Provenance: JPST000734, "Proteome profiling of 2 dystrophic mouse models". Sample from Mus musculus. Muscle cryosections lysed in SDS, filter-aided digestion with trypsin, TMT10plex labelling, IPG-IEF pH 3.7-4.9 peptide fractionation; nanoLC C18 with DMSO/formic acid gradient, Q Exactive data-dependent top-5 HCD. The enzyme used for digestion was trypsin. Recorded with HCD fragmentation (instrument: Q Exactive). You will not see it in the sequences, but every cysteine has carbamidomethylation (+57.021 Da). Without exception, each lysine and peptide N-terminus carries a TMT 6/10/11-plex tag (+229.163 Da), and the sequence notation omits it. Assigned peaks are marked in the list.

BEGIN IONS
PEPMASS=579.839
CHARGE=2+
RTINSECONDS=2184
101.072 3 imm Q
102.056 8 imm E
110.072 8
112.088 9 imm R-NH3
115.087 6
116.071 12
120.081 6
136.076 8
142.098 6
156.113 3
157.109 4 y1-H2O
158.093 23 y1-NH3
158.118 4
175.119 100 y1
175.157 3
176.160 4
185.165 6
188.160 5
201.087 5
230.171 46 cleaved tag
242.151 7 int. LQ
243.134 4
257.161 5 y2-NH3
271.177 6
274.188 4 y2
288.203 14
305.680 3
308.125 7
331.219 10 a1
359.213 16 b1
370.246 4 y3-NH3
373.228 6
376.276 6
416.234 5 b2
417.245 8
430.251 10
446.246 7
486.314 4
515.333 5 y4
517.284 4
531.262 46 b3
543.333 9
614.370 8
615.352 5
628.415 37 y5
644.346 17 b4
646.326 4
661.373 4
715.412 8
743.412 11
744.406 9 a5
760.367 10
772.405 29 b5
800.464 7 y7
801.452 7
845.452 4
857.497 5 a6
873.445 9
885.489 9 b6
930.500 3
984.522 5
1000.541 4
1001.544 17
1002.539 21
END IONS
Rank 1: EGDLQLVR
Estimated confidence: 99%
Molecular formula: C47[13C]4H88N13[15N]O16; Monoisotopic mass: 1157.6607 Da; Matched intensity: 59%; Cleavages seen: 7 of 7; Taxon: Mus musculus; Precursor neutral mass: 1157.663 Da; Order taken from the database: none